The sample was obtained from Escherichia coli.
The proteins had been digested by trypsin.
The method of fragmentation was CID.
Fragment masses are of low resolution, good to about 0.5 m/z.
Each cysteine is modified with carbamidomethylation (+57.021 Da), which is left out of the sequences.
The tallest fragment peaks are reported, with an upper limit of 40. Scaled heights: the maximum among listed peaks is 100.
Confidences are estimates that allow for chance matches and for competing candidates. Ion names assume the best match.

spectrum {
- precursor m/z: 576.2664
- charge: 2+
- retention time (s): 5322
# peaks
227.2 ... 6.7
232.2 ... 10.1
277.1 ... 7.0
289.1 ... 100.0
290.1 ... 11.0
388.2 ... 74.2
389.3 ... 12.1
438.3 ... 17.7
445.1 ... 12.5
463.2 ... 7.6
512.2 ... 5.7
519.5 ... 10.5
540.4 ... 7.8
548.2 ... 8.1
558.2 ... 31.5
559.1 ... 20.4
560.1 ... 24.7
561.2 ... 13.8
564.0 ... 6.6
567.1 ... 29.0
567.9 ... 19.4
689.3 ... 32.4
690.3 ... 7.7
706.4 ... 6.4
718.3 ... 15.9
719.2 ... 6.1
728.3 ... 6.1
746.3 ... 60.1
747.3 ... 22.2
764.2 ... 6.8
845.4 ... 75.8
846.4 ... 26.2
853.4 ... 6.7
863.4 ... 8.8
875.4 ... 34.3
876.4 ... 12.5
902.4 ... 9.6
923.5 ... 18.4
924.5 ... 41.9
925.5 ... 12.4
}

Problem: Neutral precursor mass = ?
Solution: Subtract 1.00728 from the m/z and multiply the result by 2: 1150.518 Da.

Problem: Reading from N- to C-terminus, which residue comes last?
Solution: Arginine, symbol R.

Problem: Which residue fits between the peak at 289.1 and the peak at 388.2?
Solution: Here the gap is 99.1, a match for valine (V) with its residue mass of 99.1.

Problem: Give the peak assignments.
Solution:
232.2  y2 +GR
289.1  y3 +G
388.2  y4 +V
689.3  y6 +DW
875.4  y7 +W
438.3  y7²⁺
512.2  y8²⁺ +F
277.1  b2 +EF
463.2  b3 +W
764.2  b5 +DW
863.4  b6 +V
445.1  b3-H2O
560.1  b4-H2O
746.3  b5-H2O
845.4  b6-H2O
902.4  b7-H2O
567.1  parent-H2O²⁺
389.3  y4 13C
690.3  y6 13C
747.3  b5-H2O 13C
846.4  b6-H2O 13C
876.4  y7 13C

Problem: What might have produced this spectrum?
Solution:
  EFWDWVGGR | 0.99

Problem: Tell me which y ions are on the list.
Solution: y2, y3, y4, y6, y7 and y8.

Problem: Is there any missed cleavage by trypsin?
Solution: Count: 0.

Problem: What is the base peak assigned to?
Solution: Peak m/z 289.1 -> y3: the last 3 residues (GGR), charge 1+.

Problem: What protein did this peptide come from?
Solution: Glucose-6-phosphate isomerase (pgi, P0A6T2), residues 262 to 270.